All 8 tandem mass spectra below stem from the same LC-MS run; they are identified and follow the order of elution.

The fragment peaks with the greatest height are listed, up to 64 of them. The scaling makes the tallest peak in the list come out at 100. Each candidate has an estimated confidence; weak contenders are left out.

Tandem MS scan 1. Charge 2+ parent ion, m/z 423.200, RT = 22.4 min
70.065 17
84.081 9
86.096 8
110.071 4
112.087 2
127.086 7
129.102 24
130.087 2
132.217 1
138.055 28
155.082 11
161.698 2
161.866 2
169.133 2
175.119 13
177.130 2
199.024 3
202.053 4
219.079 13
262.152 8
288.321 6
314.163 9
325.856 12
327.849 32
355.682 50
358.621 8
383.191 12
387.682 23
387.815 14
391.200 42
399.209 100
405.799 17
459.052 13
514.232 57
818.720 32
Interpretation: AM(+15.99)LDHSR - 99%
Modified residues: oxidation on M2
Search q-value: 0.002
Taxon: Mus musculus
What each peak is: 86.10 -> imm. L/I | 110.07 -> imm. H | 112.09 -> imm. R-NH3 | 155.08 -> b2-CH4SO | 175.12 -> y1 | 219.08 -> b2 | 262.15 -> y2 | 314.16 -> y5^2 | 355.68 -> y6-CH4SO^2 | 383.19 -> b4-CH4SO | 387.68 -> y6^2 | 391.20 -> precursor-CH4SO^2 | 399.21 -> y3 | 514.23 -> y4

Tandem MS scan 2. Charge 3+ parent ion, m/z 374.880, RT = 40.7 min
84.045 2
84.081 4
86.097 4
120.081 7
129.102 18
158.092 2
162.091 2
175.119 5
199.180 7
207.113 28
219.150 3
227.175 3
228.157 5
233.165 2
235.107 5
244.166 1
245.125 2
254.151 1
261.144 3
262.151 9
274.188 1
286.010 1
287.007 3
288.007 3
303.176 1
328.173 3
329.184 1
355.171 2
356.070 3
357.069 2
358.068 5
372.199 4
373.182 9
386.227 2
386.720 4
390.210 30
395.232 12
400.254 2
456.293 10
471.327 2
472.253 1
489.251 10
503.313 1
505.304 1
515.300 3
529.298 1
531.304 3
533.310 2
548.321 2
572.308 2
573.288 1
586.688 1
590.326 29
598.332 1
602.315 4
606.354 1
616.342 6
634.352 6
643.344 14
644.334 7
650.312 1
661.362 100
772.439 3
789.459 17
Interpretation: SFVKATVQSR - 99%
Modified residues: none
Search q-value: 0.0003
Taxon: Mus musculus
What each peak is: 84.05 -> imm. Q-NH3 | 84.08 -> imm. K-NH3 | 120.08 -> imm. F | 158.09 -> y1-NH3 | 175.12 -> y1 | 207.11 -> a2 | 235.11 -> b2 | 245.13 -> y2-NH3 | 262.15 -> y2 | 329.18 -> TVQ internal | 372.20 -> y3-H2O | 373.18 -> y3-NH3 | 386.23 -> y7-H2O^2 | 386.72 -> y7-NH3^2 | 390.21 -> y3 | 395.23 -> y7^2 | 400.25 -> VKAT internal | 472.25 -> y4-NH3 | 515.30 -> b5-H2O | 533.31 -> b5 | 590.33 -> y5 | 616.34 -> b6-H2O | 634.35 -> b6 | 644.33 -> y6-NH3 | 661.36 -> y6 | 789.46 -> y7

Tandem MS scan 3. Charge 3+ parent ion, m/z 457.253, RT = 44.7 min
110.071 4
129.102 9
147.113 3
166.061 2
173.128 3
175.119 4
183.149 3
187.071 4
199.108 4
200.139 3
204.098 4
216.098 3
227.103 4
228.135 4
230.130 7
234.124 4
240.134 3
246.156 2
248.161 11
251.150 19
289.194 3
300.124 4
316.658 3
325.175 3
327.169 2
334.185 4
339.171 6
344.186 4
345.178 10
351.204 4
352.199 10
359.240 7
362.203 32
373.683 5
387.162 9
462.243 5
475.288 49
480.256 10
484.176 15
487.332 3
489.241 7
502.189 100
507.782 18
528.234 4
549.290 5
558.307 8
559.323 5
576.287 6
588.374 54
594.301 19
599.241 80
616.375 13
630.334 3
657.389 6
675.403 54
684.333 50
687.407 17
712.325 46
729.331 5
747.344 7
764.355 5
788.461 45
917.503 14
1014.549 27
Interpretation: LHTQNTSLINTK - 99%
Modified residues: none
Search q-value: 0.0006
What each peak is: 110.07 -> imm. H | 129.10 -> y1-H2O | 147.11 -> y1 | 248.16 -> y2 | 251.15 -> b2 | 334.19 -> b3-H2O | 339.17 -> b6-H2O^2 | 345.18 -> y3-NH3 | 352.20 -> b3 | 362.20 -> y3 | 462.24 -> b4-H2O | 475.29 -> y4 | 480.26 -> b4 | 576.29 -> b5-H2O | 588.37 -> y5 | 594.30 -> b5 | 657.39 -> y6-H2O | 675.40 -> y6

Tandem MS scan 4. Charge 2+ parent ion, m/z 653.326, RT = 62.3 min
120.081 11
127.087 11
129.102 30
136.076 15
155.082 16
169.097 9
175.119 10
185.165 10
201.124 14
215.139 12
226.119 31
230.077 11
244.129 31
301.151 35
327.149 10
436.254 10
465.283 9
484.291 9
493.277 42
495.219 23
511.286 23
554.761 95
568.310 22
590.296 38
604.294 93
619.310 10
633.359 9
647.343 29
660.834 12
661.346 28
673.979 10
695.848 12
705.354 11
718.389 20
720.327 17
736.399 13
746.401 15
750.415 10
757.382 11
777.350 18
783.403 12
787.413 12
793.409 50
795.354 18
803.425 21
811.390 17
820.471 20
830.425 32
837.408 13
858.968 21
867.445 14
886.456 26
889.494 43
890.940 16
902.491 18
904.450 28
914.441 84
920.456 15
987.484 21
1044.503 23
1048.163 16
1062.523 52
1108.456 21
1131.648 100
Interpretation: GETGPAGPAGPIGPAG - 90%
Modified residues: none
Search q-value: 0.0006
Taxon: Mus musculus
What each peak is: 226.12 -> y3-H2O | 244.13 -> y3 | 301.15 -> y4 | 436.25 -> PAGPI internal | 493.28 -> PAGPIG internal | 495.22 -> b6-H2O | 511.29 -> y6 | 568.31 -> y7 | 720.33 -> b9-H2O | 736.40 -> y9 | 777.35 -> b10-H2O | 795.35 -> b10 | 987.48 -> b12-H2O | 1044.50 -> b13-H2O | 1062.52 -> b13

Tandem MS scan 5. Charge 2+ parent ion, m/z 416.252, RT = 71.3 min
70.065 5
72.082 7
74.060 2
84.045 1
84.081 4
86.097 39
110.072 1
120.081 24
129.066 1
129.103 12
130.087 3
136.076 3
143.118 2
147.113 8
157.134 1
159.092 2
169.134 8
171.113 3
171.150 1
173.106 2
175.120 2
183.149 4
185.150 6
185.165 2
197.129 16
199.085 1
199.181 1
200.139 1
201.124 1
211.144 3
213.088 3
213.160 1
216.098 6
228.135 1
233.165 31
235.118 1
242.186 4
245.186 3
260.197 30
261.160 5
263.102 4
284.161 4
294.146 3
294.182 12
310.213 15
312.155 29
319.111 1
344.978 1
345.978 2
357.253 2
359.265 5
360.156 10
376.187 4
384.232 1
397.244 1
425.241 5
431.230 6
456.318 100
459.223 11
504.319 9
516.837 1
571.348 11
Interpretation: LFDPVIK - 95%
Modified residues: none
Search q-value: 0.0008
Taxon: Mus musculus
What each peak is: 70.07 -> imm. P | 72.08 -> imm. V | 84.08 -> imm. K-NH3 | 86.10 -> imm. L/I | 120.08 -> imm. F | 129.10 -> y1-H2O | 130.09 -> y1-NH3 | 147.11 -> y1 | 169.13 -> PV-CO internal | 185.17 -> VI-CO internal | 197.13 -> PV internal | 213.09 -> DP internal | 213.16 -> VI internal | 233.17 -> a2 | 242.19 -> y2-H2O | 260.20 -> y2 | 261.16 -> b2 | 263.10 -> FD internal | 310.21 -> PVI internal | 312.16 -> DPV internal | 359.27 -> y3 | 360.16 -> FDP internal | 376.19 -> b3 | 425.24 -> DPVI internal | 456.32 -> y4 | 459.22 -> FDPV internal | 571.35 -> y5

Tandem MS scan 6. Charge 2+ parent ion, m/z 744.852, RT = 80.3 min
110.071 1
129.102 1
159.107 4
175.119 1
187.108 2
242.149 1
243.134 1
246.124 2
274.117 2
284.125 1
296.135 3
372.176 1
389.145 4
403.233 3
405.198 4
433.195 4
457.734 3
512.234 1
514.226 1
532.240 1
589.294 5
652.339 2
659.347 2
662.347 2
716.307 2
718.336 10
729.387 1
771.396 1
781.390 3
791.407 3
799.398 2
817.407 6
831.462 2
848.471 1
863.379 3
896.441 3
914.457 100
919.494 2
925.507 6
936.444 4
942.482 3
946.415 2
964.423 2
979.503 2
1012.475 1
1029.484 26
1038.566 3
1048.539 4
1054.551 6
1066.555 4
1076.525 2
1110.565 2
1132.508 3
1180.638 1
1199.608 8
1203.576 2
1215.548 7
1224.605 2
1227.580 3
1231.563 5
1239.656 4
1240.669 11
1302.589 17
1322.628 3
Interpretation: SVSWDPVEADIDR - 99%
Modified residues: none
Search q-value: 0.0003
Taxon: Mus musculus
What each peak is: 175.12 -> y1 | 187.11 -> b2 | 246.12 -> SW-CO internal | 274.12 -> SW internal | 389.15 -> SWD internal | 403.23 -> y3 | 457.73 -> y8^2 | 512.23 -> PVEAD internal | 589.29 -> y5 | 718.34 -> y6 | 799.40 -> y7-H2O | 817.41 -> y7 | 896.44 -> y8-H2O | 914.46 -> y8 | 1029.48 -> y9 | 1302.59 -> y11

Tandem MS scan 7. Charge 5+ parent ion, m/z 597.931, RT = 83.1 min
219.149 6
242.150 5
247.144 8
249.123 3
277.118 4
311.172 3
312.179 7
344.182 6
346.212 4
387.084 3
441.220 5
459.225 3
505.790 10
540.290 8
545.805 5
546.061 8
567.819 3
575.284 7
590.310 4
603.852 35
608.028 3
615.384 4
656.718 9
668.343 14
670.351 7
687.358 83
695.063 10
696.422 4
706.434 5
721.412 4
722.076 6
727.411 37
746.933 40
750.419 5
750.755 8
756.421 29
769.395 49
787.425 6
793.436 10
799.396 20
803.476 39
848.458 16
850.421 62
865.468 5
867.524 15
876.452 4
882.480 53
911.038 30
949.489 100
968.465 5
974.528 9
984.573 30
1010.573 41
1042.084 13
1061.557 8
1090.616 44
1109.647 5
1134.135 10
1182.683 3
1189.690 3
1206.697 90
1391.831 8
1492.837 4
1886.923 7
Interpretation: LQSLFESPDFSKITGKPVKLTQVEHR picked at isotope +1 - 99%
Modified residues: none
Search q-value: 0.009
Taxon: Mus musculus
What each peak is: 242.15 -> b2 | 249.12 -> FE-CO internal | 277.12 -> FE internal | 311.17 -> b3-H2O | 312.18 -> y2 | 441.22 -> y3 | 505.79 -> y8^2 | 540.29 -> y4 | 575.28 -> PDFSK internal | 603.85 -> y10^2 | 656.72 -> y17^3 | 668.34 -> y5 | 695.06 -> y18^3 | 727.41 -> y19^3 | 746.93 -> y13^2 | 756.42 -> y20^3 | 769.40 -> y6 | 803.48 -> y14^2 | 848.46 -> y22^3 | 867.52 -> y15^2 | 882.48 -> y7 | 911.04 -> y16^2 | 984.57 -> y17^2 | 1010.57 -> y8 | 1042.08 -> y18^2 | 1090.62 -> y19^2 | 1109.65 -> y9 | 1134.14 -> y20^2 | 1206.70 -> y10

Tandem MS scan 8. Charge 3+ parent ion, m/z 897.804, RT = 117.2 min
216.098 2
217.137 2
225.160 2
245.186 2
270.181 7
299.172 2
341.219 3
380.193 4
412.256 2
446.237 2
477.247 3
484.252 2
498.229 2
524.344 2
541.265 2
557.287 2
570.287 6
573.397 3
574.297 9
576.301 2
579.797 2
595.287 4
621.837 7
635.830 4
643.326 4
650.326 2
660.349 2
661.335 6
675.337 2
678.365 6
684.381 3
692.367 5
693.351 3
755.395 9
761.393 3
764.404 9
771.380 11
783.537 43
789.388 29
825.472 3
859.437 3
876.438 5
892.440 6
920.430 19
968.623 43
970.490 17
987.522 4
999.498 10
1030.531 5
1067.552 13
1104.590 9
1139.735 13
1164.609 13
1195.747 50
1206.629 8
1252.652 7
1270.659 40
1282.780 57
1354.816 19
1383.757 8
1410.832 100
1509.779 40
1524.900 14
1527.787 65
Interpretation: EHKGTWFLTGILGSPPPPGQSQMLL - 90%
Modified residues: none
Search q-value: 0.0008
Taxon: Mus musculus
What each peak is: 245.19 -> y2 | 341.22 -> GILG internal | 380.19 -> PPGQ internal | 446.24 -> PPPPG internal | 477.25 -> PPPGQ internal | 498.23 -> PGQSQ internal | 570.29 -> b10-H2O^2 | 574.30 -> y5-NH3 | 635.83 -> b11^2 | 692.37 -> b12^2 | 755.40 -> b14-H2O^2 | 764.40 -> b14^2 | 970.49 -> y9 | 999.50 -> b8 | 1067.55 -> y10 | 1164.61 -> y11 | 1252.65 -> b11-H2O | 1270.66 -> b11 | 1383.76 -> b12 | 1509.78 -> b14-H2O | 1527.79 -> b14

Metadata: Sample source (organism): Mus musculus. Experimental condition: strain: CBB6F1; material: mandible (dentary); genotype: wild type; treatment: post-mortem at 21 °C; time: 24 h post-mortem. Protease: trypsin. Data were collected on Q Exactive.